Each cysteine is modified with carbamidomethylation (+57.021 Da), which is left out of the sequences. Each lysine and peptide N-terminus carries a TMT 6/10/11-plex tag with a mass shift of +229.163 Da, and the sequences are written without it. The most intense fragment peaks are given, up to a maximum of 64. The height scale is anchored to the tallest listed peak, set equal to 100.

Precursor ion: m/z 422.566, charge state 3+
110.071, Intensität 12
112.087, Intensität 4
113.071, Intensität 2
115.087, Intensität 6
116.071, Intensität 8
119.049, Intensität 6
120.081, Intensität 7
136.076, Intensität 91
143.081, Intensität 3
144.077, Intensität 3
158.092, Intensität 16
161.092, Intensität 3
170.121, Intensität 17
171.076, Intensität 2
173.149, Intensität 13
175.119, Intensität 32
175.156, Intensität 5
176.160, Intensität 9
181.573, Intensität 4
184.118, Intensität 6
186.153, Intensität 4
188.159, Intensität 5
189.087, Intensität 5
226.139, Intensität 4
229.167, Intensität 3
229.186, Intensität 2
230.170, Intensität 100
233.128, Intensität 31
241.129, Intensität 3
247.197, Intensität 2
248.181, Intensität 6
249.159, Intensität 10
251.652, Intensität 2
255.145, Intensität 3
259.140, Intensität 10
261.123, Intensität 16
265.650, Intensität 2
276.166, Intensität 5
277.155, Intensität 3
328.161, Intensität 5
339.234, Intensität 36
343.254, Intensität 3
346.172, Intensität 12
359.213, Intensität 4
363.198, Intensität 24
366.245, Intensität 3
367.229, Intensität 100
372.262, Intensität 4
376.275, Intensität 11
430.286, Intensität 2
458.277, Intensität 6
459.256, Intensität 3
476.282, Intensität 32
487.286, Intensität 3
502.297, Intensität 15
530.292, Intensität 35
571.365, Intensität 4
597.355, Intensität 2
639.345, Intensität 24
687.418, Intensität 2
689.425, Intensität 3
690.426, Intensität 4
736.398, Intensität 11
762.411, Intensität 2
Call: HYPYISTR (0.99)
Molecular formula: C56[13C]4H89N14[15N]O15 | Monoisotopic mass: 1264.6767 Da | Explained intensity: 79% | Backbone bonds with an ion: 7 of 7 | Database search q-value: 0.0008 | Species: Mus musculus | Order not fixed by the main ion series: none
Peaks accounted for: y1 (175.119), y2 (276.166), y3 (363.198), y4 (476.282), y5 (639.345), y6 (736.398), b1 (367.229), b1++ (184.118), b2 (530.292), b2++ (265.650), y1-NH3 (158.092), y2-NH3 (259.140), y3-NH3 (346.172), y4-NH3 (459.256), a1 (339.234), a2 (502.297), int(ST-CO) (161.092), int(ST-H2O) (171.076), int(ST) (189.087), int(YP-CO) (233.128), int(YI-CO) (249.159), int(YP) (261.123), int(YI) (277.155), immonium H (110.071), immonium R-NH3 (112.087), immonium Y (136.076), whole tag (230.170)

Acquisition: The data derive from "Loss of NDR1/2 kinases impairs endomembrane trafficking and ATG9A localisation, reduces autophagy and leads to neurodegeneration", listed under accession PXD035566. The analysed material came from Mus musculus. Sample conditions: strain: C57BL/6J background; material: hippocampus; time: postnatal day 20; extract: total proteome (phospho-enrichment flow-through), high-pH reversed-phase fraction; tmt mix: 5 control and 5 Ndr1/2 double knockout hippocampi; fraction: high-pH fraction 4. Proteins were proteolysed with trypsin. The instrument in this experiment was Orbitrap Eclipse; ions were fragmented by HCD.